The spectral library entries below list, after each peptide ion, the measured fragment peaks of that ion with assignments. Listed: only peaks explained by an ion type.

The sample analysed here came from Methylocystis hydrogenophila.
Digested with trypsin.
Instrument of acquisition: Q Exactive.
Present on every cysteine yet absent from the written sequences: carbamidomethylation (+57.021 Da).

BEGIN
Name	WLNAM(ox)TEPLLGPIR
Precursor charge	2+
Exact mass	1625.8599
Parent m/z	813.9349
143.118 Th / 42 = int. LG-CO
158.092 Th / 84 = y1-NH3
159.092 Th / 498 = W immonium
171.113 Th / 36 = int. LG
175.119 Th / 218 = y1
183.150 Th / 190 = int. PL-CO
186.088 Th / 73 = int. NA
199.181 Th / 44 = int. LL-CO
211.144 Th / 182 = int. PL
227.176 Th / 76 = int. LL
228.135 Th / 84 = int. LN
272.176 Th / 672 = a2
300.170 Th / 322 = b2
333.122 Th / 202 = int. NAM(ox)
385.253 Th / 76 = y3
397.189 Th / 70 = b3-NH3
414.213 Th / 243 = b3
442.278 Th / 422 = y4
485.250 Th / 111 = b4
555.361 Th / 156 = y5
765.501 Th / 1000 = y7
805.426 Th / 79 = precursor-NH3++
894.547 Th / 246 = y8
977.579 Th / 95 = y9-H2O
995.588 Th / 747 = y9
1078.625 Th / 240 = y10-CH4SO
1142.631 Th / 246 = y10
1149.658 Th / 162 = y11-CH4SO
1213.660 Th / 211 = y11
1327.705 Th / 404 = y12
END
Probability: 99%

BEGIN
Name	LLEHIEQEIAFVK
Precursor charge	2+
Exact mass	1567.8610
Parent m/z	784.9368
110.072 Th / 478 = H immonium
120.081 Th / 898 = F immonium
129.102 Th / 461 = y1-H2O
130.087 Th / 324 = y1-NH3
147.113 Th / 671 = y1
157.133 Th / 91 = int. IA-CO
185.128 Th / 271 = int. IA
199.181 Th / 360 = a2
215.139 Th / 129 = int. LE-CO
223.155 Th / 98 = int. HI-CO
227.175 Th / 320 = b2
228.171 Th / 74 = y2-H2O
243.134 Th / 94 = int. LE
246.181 Th / 469 = y2
249.098 Th / 137 = int. EH-H2O
251.150 Th / 185 = int. HI
267.109 Th / 332 = int. EH
314.170 Th / 88 = int. EIA
362.182 Th / 75 = int. LEH-H2O
371.192 Th / 83 = int. IEQ
380.193 Th / 177 = int. LEH
393.250 Th / 407 = y3
464.288 Th / 326 = y4
465.283 Th / 337 = a4
493.277 Th / 541 = b4
496.755 Th / 211 = b8++
553.299 Th / 188 = b9++
577.371 Th / 165 = y5
578.367 Th / 210 = a5
588.819 Th / 139 = b10++
606.362 Th / 363 = b5
607.333 Th / 1000 = y10++
662.848 Th / 188 = y11-H2O++
671.854 Th / 436 = y11++
706.416 Th / 134 = y6
728.398 Th / 199 = y12++
735.407 Th / 191 = b6
775.931 Th / 103 = precursor-H2O++
834.475 Th / 186 = y7
835.467 Th / 71 = a7
863.464 Th / 136 = b7
963.515 Th / 809 = y8
992.506 Th / 636 = b8
1076.598 Th / 593 = y9
1105.590 Th / 289 = b9
1176.625 Th / 620 = b10
1323.696 Th / 278 = b11
1342.711 Th / 169 = y11
1422.764 Th / 78 = b12
END
Probability: 99%

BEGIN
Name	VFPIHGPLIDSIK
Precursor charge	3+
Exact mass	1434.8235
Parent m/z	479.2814
110.072 Th / 317 = H immonium
120.081 Th / 1000 = F immonium
129.102 Th / 77 = y1-H2O
130.086 Th / 91 = y1-NH3
147.113 Th / 156 = y1
167.093 Th / 12 = int. HG-CO
183.149 Th / 182 = int. PI-CO
195.088 Th / 83 = int. HG
211.144 Th / 41 = int. PI
217.134 Th / 20 = int. FP-CO
219.149 Th / 744 = a2
245.129 Th / 17 = int. FP
247.144 Th / 130 = b2
251.150 Th / 46 = int. IH
260.196 Th / 31 = y2
268.166 Th / 18 = int. GPL
347.228 Th / 109 = y3
348.201 Th / 103 = int. PIH
393.243 Th / 11 = y7++
397.236 Th / 42 = y11+++
405.224 Th / 44 = int. PIHG
439.252 Th / 16 = int. PLID
462.255 Th / 86 = y4
481.276 Th / 27 = y9-H2O++
490.282 Th / 681 = y9++
495.272 Th / 43 = int. FPIH
546.825 Th / 57 = y10++
575.340 Th / 57 = y5
586.345 Th / 29 = y11-H2O++
595.350 Th / 266 = y11++
615.360 Th / 44 = int. PIHGPL
668.884 Th / 71 = y12++
688.425 Th / 20 = y6
785.476 Th / 157 = y7
824.488 Th / 13 = y8-H2O
842.497 Th / 384 = y8
961.540 Th / 14 = y9-H2O
979.556 Th / 172 = y9
1092.640 Th / 22 = y10
END
Probability: 99%